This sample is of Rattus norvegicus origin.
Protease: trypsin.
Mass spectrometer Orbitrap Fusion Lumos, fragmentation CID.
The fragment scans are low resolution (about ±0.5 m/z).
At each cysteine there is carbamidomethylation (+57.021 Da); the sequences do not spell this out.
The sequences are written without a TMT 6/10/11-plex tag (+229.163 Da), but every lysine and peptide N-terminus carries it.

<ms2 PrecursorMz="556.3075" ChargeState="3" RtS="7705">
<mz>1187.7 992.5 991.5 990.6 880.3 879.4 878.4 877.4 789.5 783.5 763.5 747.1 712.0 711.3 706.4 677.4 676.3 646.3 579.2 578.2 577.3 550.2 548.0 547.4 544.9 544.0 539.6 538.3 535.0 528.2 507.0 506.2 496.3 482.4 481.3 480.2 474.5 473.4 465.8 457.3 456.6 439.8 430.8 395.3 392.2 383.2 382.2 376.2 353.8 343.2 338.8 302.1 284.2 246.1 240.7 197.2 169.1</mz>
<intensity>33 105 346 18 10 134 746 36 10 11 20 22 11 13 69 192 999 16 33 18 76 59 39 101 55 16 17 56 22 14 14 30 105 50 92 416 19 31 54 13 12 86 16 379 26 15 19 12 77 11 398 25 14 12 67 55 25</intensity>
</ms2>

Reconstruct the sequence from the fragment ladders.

In neutral form, the 3+ precursor at m/z 556.3075 has a mass of 1665.901 Da.

The y series goes from the C-terminus, and its starting value is water plus a proton (19.018):
y ion 480.2: +461.2 = an unread stretch
y ion 579.2: +99.0 = V
y ion 676.3: +97.1 = P
Delta (MH+ - last y): 990.6 = an unread stretch

b series, N-terminal end first, starting from the mass of a proton (1.007):
b1 343.2: +342.2 = L/I with the terminal +229.16
b2 506.2: +163.0 = Y
b3 577.3: +71.1 = A
b4 706.4: +129.1 = E
b5 763.5: +57.1 = G
b6 878.4: +114.9 = D
b7 991.5: +113.1 = L/I
b9 1187.7: +196.2 = a gap that may be P + V (this step gives no order)
Remainder from the last b ion to MH+ minus water: 461.2 = an unread stretch

Together the steps give LYAEGDLPV[gap 461.2], with each open stretch written as its mass. Read L as L or I.

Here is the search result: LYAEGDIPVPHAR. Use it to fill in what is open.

461.2 Da is PHAR, whose residues add up to 461.250.
Peptide mass: 1665.904 Da (calculated).

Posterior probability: 99%
Annotation: y4 (480.2); y4^2 (240.7); y5 (579.2); y6 (676.3); y6^2 (338.8); y7^2 (395.3); b1 (343.2); b2 (506.2); b3 (577.3); b4 (706.4); b5 (763.5); b6 (878.4); b6^2 (439.8); b7 (991.5); b7^2 (496.3); b8^2 (544.9); b9 (1187.7); b12^2 (747.1); precursor-H2O^3 (550.2); b3 13C (578.2); y6 13C (677.4); b6 13C (879.4); b7 13C (992.5)